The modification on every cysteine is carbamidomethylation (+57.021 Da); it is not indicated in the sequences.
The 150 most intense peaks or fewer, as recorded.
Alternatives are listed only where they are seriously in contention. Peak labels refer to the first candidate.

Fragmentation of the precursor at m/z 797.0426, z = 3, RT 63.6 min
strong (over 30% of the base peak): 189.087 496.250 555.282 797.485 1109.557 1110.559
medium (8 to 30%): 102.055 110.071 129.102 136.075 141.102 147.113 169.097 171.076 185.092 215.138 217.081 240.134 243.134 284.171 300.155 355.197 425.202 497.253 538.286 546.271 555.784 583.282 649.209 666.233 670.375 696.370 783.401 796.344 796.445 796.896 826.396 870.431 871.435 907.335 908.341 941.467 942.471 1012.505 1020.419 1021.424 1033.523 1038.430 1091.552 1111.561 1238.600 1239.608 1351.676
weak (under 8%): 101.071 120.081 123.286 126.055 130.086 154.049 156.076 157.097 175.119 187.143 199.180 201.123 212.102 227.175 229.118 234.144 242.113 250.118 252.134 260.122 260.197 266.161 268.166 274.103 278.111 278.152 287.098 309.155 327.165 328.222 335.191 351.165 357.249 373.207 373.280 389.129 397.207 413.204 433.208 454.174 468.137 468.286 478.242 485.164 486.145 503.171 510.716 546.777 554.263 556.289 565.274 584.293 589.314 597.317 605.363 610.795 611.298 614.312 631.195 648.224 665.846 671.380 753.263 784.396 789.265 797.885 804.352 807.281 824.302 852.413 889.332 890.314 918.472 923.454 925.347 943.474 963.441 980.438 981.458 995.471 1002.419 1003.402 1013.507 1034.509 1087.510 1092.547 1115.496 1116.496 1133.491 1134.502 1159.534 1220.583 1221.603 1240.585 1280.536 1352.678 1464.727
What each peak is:
102.055	E immonium
110.071	H immonium
129.102	y1-H2O
130.086	y1-NH3
136.075	Y immonium
141.102	internal PA-CO
147.113	y1
157.097	internal SP-CO
169.097	internal PA
185.092	internal SP
187.143	internal TL-CO
189.087	a2
199.180	internal LL-CO
201.123	internal SL
215.138	internal TL
217.081	b2
227.175	internal LL
240.134	internal PAA
242.113	internal SAT-H2O
243.134	internal LE
250.118	internal NY-CO
260.122	internal SAT
266.161	y2-H2O
274.103	b3
278.111	internal NY
284.171	y2
287.098	internal GDN
327.165	internal PAAS
328.222	internal TLL
373.207	internal SATL
389.129	b4
413.204	internal LSPD
478.242	y4-H2O
485.164	b5-H2O
486.145	b5-NH3
496.250	y4
497.253	y4 iso1
503.171	b5
546.271	y11-H2O^2
546.777	y11-H2O^2 iso1
555.282	y11^2
555.784	y11^2 iso1
556.289	y11^2 iso2
565.274	y5-H2O
583.282	y5
610.795	y12-H2O^2
611.298	y12-H2O^2 iso1
648.224	b6-H2O
649.209	b6-NH3
666.233	b6
696.370	y6
753.263	b7
783.401	y7
807.281	b8-NH3
824.302	b8
852.413	y8-H2O
870.431	y8
871.435	y8 iso1
907.335	b9-H2O
908.341	b9-H2O iso1
923.454	y9-H2O
925.347	b9
941.467	y9
942.471	y9 iso1
943.474	y9 iso2
995.471	y10-NH3
1012.505	y10
1013.507	y10 iso1
1020.419	b10-H2O
1021.424	b10-H2O iso1
1038.430	b10
1091.552	y11-H2O
1092.547	y11-H2O iso1
1109.557	y11
1110.559	y11 iso1
1111.561	y11 iso2
1134.502	b11-NH3
1220.583	y12-H2O
1238.600	y12
1239.608	y12 iso1
1351.676	y13
1352.678	y13 iso1
Putative peptide: SEGDNYSATLLEPAASSLSPDHK
P(correct): 99%
Not ruled out: none close
Theoretical neutral mass: 2388.1081 Da; Precursor mass error: -0.9 ppm; Matched intensity: 65%; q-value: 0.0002; From protein: PALM2-AKAP2 fusion protein (PALM2AKAP2, Q9Y2D5); Position in protein: 208-230; Protein's organism: Homo sapiens; Order not shown by the fragments: S1-E2, P20-D21

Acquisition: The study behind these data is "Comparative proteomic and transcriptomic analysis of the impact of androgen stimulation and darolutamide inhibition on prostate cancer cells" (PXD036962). Species of origin: Homo sapiens. Recorded for this sample: strain: VCaP; material: prostate cancer cell line. For digestion, trypsin was used. Fragmentation: HCD; instrument: Q Exactive Plus.